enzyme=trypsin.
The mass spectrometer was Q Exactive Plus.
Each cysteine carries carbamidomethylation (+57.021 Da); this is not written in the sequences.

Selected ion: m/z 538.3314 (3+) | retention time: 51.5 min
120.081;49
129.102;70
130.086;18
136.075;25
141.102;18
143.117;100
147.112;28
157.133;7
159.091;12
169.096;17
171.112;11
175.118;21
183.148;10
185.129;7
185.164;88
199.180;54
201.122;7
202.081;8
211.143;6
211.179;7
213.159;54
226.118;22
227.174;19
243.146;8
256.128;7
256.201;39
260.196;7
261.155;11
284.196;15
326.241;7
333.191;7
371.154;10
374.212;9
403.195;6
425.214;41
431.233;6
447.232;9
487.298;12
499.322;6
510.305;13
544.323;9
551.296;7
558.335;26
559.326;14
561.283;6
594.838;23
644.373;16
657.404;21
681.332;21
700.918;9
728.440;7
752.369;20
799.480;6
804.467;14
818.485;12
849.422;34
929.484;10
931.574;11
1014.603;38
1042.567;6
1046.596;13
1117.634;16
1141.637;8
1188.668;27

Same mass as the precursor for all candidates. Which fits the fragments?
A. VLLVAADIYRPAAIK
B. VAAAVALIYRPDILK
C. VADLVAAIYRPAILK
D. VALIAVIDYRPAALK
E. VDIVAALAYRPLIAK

A - VLLVAADIYRPAAIK. Matching the b and y ions to the spectrum gives 13 for A, 3 for B, 3 for C, 7 for D and 2 for E.

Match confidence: 0.99
Marked peaks:
129.10: y1-H2O
130.09: y1-NH3
136.08: imm. Y
147.11: y1
185.16: a2
213.16: b2
260.20: y2
284.20: LVA internal
326.24: b3
499.32: y5
594.84: y11++
644.37: y12++
700.92: y13++
818.49: y7
931.57: y8
1046.60: y9
1117.63: y10
1188.67: y11
Further peaks fit a co-eluting peptide: ILPASFWNK (2+), giving b2 227.17, y2 261.16, y3 447.23, y5 681.33, y6 752.37, y7 849.42, b8 929.48